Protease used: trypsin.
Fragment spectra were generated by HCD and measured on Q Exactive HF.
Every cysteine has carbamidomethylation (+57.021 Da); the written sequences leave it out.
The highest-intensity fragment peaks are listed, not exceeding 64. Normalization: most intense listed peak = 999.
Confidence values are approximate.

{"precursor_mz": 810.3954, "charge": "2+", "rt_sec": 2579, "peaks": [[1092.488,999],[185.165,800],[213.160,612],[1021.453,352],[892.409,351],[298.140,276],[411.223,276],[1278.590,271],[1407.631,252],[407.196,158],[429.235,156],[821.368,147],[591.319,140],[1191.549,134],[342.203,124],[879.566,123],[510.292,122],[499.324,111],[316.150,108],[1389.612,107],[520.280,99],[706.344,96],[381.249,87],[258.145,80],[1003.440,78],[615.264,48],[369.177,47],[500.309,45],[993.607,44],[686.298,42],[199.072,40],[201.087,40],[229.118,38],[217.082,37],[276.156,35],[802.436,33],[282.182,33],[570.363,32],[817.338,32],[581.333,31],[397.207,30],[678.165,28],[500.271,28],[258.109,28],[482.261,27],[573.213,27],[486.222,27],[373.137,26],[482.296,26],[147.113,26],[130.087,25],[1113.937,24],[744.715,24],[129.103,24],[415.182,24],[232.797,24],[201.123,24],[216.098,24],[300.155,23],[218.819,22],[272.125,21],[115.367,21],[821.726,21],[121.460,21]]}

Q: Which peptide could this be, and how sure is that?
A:
  LVESVAEADDALMEK (prob. 0.99)

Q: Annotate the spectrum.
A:
1092.488: y10+
185.165: a2+
213.160: b2+
1021.453: y9+
892.409: y8+
298.140: internal-VES-H2O
411.223: b4-H2O+
1278.590: y12+
1407.631: y13+
407.196: y3+
429.235: b4+
821.368: y7+
591.319: y5+
1191.549: y11+
342.203: b3+
510.292: b5-H2O+
316.150: internal-VES
1389.612: y13-H2O+
520.280: y4+
706.344: y6+
258.145: y2-H2O+
1003.440: y9-H2O+
199.072: internal-ES-H2O
201.087: internal-AE
229.118: internal-VE
217.082: internal-ES
276.156: y2+
581.333: b6-H2O+
373.137: internal-ADDA
147.113: y1+
130.087: y1-NH3+
129.103: y1-H2O+
415.182: internal-DDAL
201.123: internal-VE-CO
300.155: internal-VAE
272.125: internal-AEA

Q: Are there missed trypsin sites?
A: None.